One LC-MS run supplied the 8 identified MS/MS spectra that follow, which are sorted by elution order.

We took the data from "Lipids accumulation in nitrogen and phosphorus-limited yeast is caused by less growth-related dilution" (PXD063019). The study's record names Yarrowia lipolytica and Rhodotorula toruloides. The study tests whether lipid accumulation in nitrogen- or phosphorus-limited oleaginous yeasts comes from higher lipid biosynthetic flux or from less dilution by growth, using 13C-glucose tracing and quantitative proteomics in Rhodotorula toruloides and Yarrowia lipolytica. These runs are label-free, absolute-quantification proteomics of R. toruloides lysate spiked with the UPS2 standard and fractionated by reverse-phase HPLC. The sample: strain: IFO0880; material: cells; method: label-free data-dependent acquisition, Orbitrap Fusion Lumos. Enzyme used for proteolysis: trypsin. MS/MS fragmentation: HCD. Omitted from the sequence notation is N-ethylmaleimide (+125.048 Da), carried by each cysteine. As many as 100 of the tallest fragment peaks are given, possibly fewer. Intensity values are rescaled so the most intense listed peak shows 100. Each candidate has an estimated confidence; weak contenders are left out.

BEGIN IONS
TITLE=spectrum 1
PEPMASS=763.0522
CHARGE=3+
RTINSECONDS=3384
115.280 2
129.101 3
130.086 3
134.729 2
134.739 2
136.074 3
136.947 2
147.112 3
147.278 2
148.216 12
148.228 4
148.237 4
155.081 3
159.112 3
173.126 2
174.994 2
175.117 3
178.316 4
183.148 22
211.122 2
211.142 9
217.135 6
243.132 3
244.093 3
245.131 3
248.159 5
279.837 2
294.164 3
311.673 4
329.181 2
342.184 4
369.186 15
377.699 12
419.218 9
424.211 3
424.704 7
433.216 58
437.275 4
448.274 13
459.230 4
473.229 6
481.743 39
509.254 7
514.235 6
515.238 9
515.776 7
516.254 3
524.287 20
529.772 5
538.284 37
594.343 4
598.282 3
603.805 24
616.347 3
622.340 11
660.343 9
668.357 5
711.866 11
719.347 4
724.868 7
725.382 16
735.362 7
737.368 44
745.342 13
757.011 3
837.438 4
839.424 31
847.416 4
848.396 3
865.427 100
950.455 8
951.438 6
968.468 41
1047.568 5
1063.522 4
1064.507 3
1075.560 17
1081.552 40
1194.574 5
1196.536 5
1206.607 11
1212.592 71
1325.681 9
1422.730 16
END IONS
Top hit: RHGSALDQPIMLENGGYSLTK [very strong, 99%]
Peaks accounted for: y1 = 147.11, y2 = 248.16, y4 = 448.27, y6 = 668.36, y7 = 725.38, y8 = 839.42, y9 = 968.47, y10 = 1081.55, y11 = 1212.59, y12 = 1325.68, y13 = 1422.73, y13++ = 711.87, b2 = 294.16, b5 = 509.25, b6 = 622.34, b6++ = 311.67, b7 = 737.37, b7++ = 369.19, b8 = 865.43, b8++ = 433.22, b9++ = 481.74, b10 = 1075.56, b10++ = 538.28, b11 = 1206.61, b11++ = 603.81, b12++ = 660.34, b13++ = 724.87, y1-H2O = 129.10, y1-NH3 = 130.09, y9-H2O = 950.46, y9-NH3 = 951.44, y11-H2O = 1194.57, y11-NH3++ = 598.28, b7-H2O = 719.35, b8-H2O = 847.42, b8-NH3 = 848.40, b8-H2O++ = 424.21, b8-NH3++ = 424.70, b9-NH3++ = 473.23, b10-NH3++ = 529.77, a6 = 594.34, a10 = 1047.57, int(PI-CO) = 183.15, int(PI) = 211.14, int(IM-CO) = 217.14, int(LE) = 243.13, int(DQ) = 244.09, int(IM) = 245.13, int(GSAL) = 329.18, int(PIM) = 342.18, immonium Y = 136.07

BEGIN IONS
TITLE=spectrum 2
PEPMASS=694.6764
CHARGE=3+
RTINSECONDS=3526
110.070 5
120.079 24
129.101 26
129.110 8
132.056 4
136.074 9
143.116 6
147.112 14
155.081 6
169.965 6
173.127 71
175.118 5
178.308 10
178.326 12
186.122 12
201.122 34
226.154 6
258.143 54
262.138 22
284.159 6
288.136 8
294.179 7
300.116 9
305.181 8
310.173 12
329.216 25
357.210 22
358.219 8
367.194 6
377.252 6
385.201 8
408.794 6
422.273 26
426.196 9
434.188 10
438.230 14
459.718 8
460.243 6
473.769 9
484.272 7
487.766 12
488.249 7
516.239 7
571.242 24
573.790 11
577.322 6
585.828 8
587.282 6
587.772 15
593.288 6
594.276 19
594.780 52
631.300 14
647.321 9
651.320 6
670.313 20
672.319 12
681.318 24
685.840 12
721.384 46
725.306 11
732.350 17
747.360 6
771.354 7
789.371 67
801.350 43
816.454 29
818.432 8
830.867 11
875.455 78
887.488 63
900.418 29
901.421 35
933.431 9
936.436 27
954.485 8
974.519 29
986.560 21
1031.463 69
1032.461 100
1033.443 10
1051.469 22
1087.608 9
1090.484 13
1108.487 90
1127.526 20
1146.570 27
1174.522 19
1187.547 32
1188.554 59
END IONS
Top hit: KPPVPSDPGVGDFGTSSFYK [very strong, 99%]
Peaks accounted for: y1 = 147.11, y2 = 310.17, y5 = 631.30, y6 = 732.35, y7 = 789.37, y8 = 936.44, y9 = 1051.47, y10 = 1108.49, y13++ = 681.32, y16++ = 830.87, b2 = 226.15, b4 = 422.27, b7 = 721.38, b8 = 818.43, b9 = 875.46, b9++ = 438.23, b10 = 974.52, b10++ = 487.77, b12 = 1146.57, b12++ = 573.79, b13++ = 647.32, y1-H2O = 129.10, y7-H2O = 771.35, y8-H2O++ = 459.72, y9-H2O = 1033.44, y10-H2O = 1090.48, y13-H2O++ = 672.32, int(VPS) = 284.16, int(PPV) = 294.18, int(PSD) = 300.12, int(PGVGD) = 426.20, int(PPVPSD) = 593.29, immonium F = 120.08, immonium Y = 136.07

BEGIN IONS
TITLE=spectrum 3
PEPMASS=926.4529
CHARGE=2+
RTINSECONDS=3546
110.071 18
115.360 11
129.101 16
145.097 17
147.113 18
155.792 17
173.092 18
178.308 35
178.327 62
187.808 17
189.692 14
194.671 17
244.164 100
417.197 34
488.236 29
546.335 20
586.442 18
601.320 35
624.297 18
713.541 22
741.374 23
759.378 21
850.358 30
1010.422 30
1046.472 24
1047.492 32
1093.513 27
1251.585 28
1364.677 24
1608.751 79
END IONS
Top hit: AAHHAISAPFDEVFDPK [strong, 90%]
Peaks accounted for: y1 = 147.11, y2 = 244.16, y9 = 1093.51, y11 = 1251.59, y12 = 1364.68, b4 = 417.20, b5 = 488.24, b6 = 601.32, b8 = 759.38, b12++ = 624.30, b15 = 1608.75, y1-H2O = 129.10, b8-H2O = 741.37, immonium H = 110.07

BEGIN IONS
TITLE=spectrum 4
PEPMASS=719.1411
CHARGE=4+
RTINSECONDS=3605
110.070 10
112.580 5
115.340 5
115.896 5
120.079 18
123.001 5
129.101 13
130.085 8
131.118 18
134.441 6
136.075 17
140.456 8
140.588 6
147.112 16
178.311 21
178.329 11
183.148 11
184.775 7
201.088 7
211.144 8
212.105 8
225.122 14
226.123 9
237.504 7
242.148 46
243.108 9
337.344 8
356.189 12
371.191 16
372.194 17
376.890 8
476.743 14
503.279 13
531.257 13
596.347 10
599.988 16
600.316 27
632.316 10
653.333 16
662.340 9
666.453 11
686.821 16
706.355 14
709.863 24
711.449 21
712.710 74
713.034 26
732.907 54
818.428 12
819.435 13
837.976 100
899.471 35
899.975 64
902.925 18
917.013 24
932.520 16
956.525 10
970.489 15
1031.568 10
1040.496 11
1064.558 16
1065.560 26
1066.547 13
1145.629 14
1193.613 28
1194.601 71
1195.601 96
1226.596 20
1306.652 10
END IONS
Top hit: RPASAIDTSAASAPLPVDGASGAVPLPTRK [strong, 90%]
Peaks accounted for: y1 = 147.11, y6 = 711.45, y15++ = 732.91, y17++ = 837.98, y19++ = 917.01, y22++ = 1031.57, b6 = 596.35, b7++ = 356.19, b10 = 970.49, y1-H2O = 129.10, y1-NH3 = 130.09, b10-H2O++ = 476.74

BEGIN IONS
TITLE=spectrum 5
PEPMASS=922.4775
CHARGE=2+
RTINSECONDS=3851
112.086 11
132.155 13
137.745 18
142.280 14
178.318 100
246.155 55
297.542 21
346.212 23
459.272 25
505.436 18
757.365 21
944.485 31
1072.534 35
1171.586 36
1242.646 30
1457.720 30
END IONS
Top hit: TTALSQAVQEQLDGAGVR [strong, 90%]
Peaks accounted for: y5 = 459.27, y9 = 944.49, y10 = 1072.53, y11 = 1171.59, y12 = 1242.65, y14 = 1457.72, immonium R-NH3 = 112.09

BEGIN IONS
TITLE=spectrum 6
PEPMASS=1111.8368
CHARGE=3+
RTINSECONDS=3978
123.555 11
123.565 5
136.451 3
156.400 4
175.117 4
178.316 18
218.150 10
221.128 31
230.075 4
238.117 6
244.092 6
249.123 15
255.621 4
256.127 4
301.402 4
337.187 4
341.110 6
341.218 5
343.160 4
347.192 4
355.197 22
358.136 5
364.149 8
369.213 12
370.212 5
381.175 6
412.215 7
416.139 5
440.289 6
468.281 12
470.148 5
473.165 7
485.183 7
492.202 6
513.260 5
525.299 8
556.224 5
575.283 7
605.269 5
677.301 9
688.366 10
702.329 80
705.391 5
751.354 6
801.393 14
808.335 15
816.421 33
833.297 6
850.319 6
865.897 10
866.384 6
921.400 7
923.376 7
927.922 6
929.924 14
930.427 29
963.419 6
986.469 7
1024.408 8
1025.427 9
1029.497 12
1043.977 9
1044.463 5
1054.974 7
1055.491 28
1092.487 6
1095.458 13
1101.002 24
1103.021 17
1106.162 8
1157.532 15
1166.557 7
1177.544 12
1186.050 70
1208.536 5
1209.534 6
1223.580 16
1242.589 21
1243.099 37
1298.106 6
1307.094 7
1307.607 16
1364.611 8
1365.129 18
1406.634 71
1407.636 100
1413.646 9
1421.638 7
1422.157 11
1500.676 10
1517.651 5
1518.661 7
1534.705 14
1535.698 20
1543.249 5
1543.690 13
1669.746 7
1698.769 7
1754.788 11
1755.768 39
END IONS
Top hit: TFDQNDELGLNDIQTENYGHVEVPEEEAK [very strong, 99%]
Peaks accounted for: y2 = 218.15, y3 = 347.19, y5 = 605.27, y6 = 702.33, y7 = 801.39, y8 = 930.43, y9 = 1029.50, y10 = 1166.56, y11 = 1223.58, y13 = 1500.68, y15++ = 865.90, y16++ = 929.92, y17++ = 986.47, y18++ = 1043.98, y19++ = 1101.00, y20++ = 1157.53, y21++ = 1186.05, y22++ = 1242.59, y23++ = 1307.09, y24++ = 1364.61, y25++ = 1421.64, b2 = 249.12, b3 = 364.15, b4 = 492.20, b7 = 850.32, b8 = 963.42, b24++ = 1365.13, y6-NH3++ = 343.16, y10-NH3++ = 575.28, y16-NH3++ = 921.40, y19-NH3++ = 1092.49, y21-NH3++ = 1177.54, y23-H2O++ = 1298.11, y27-NH3++ = 1534.71, b7-NH3 = 833.30, b23-H2O++ = 1307.61, a2 = 221.13, precursor-NH3+++ = 1106.16, int(ND) = 230.08, int(DQ) = 244.09, int(DQN) = 358.14, int(PEEE) = 485.18, int(PEEEA) = 556.22, y22++ isotope = 1243.10

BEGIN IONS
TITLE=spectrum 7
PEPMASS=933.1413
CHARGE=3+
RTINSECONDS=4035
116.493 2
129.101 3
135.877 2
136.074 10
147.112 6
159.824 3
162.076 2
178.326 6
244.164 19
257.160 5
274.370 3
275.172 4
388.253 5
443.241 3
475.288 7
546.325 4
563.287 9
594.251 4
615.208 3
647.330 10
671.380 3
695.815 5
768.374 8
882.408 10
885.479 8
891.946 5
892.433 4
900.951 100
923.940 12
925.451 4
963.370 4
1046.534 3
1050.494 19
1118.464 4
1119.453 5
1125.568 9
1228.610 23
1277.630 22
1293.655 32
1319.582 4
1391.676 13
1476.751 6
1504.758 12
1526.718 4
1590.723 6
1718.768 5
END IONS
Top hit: RITTAQVDVEDYIPAPGHQYLADPK [strong, 90%]
Peaks accounted for: y1 = 147.11, y2 = 244.16, y10 = 1125.57, y10++ = 563.29, y12 = 1293.66, y12++ = 647.33, b6 = 671.38, b8 = 885.48, b8++ = 443.24, b11 = 1228.61, b12 = 1391.68, b13 = 1504.76, b19++ = 1046.53, b23++ = 1277.63, y1-H2O = 129.10, immonium Y = 136.07

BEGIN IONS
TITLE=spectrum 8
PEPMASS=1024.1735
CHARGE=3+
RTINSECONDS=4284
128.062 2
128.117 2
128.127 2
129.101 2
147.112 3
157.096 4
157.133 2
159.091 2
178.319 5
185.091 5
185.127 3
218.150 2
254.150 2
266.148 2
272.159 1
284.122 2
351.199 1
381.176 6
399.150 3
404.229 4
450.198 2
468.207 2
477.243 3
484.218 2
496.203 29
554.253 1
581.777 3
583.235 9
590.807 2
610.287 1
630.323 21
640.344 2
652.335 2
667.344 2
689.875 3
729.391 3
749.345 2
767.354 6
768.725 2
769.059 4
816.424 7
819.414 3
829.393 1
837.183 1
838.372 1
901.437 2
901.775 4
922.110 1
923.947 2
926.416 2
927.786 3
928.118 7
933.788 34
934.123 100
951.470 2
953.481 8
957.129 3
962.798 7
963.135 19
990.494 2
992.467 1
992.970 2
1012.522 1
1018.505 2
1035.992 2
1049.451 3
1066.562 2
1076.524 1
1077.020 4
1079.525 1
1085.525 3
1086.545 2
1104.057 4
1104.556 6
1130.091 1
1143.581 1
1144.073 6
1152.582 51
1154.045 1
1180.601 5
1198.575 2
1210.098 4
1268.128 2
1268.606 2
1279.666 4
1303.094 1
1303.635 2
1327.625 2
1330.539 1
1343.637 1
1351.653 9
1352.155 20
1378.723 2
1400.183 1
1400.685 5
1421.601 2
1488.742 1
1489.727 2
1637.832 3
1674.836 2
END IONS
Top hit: LASPPADDPPSSANIGSDVVNLHSVPEWAK [very strong, 99%]
Peaks accounted for: y1 = 147.11, y2 = 218.15, y3 = 404.23, y5 = 630.32, y6 = 729.39, y7 = 816.42, y8 = 953.48, y8++ = 477.24, y9 = 1066.56, y10 = 1180.60, y10++ = 590.81, y11 = 1279.67, y11++ = 640.34, y12 = 1378.72, y12++ = 689.88, y15 = 1637.83, y15++ = 819.41, y21++ = 1104.06, y22++ = 1152.58, y23++ = 1210.10, y26++ = 1351.65, y27++ = 1400.18, y27+++ = 933.79, y28+++ = 962.80, b2 = 185.13, b3 = 272.16, b7 = 652.34, b8 = 767.35, y1-H2O = 129.10, y22-H2O++ = 1143.58, y22-NH3++ = 1144.07, b3-H2O = 254.15, b4-H2O = 351.20, b8-H2O = 749.35, a2 = 157.13, precursor-NH3+++ = 1018.51, int(PPA) = 266.15, int(PAD) = 284.12, int(PPAD) = 381.18, int(PADD) = 399.15, int(PEWA) = 484.22, int(PPADD) = 496.20, int(PPSSAN) = 554.25, immonium W = 159.09, y27+++ isotope = 934.12, y28+++ isotope = 963.14, y21++ isotope = 1104.56, y26++ isotope = 1352.16